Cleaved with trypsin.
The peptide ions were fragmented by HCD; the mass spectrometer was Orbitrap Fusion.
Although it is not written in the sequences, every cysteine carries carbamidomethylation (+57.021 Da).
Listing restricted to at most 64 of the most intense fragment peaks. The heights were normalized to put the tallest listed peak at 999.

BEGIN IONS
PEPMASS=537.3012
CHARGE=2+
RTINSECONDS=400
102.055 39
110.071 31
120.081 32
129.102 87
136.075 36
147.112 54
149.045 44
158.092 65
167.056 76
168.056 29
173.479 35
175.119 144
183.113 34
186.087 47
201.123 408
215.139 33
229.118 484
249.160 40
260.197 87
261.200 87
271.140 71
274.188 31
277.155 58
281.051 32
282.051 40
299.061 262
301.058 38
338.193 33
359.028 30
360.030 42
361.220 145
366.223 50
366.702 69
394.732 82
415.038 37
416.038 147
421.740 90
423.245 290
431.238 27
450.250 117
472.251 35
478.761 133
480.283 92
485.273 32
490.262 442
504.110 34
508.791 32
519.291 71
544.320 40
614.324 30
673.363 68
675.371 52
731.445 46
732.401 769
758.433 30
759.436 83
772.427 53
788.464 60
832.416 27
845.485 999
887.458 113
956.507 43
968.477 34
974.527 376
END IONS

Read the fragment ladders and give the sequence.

With a charge of 2+, the precursor at m/z 537.3012 amounts to 1072.588 Da as a neutral molecule.

y series, reading in from the C-terminus, initial value water plus a proton (19.018):
y1 175.119: +156.101 = R
y2 274.188: +99.069 = V
y3 361.220: +87.032 = S
y4 490.262: +129.042 = E
y ion 732.401: +242.139 = possibly E + L/I, or K + N (order not shown)
y ion 845.485: +113.084 = L/I
y ion 974.527: +129.042 = E
Delta (MH+ - last y): 99.07 = V

Partial sequence: VEL[gap 242.139]ESVR. I and L are not distinguished.

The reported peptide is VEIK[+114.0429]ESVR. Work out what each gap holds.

The gap of 242.139 is K[+114.0429], calculated 242.138.
Whole peptide: calculated 1072.588 Da, measured 1072.588.

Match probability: 99%
Ions assigned: {"imm E": 102.055, "y1-NH3": 158.092, "y1": 175.119, "a2": 201.123, "b2": 229.118, "y2": 274.188, "y3": 361.220, "y5^2": 366.702, "y6^2": 423.245, "b7^2": 450.250, "y4-H2O": 472.251, "y7-H2O^2": 478.761, "internal EIK[+114.0429]": 485.273, "y4": 490.262, "y5": 732.401, "y6": 845.485, "y7": 974.527}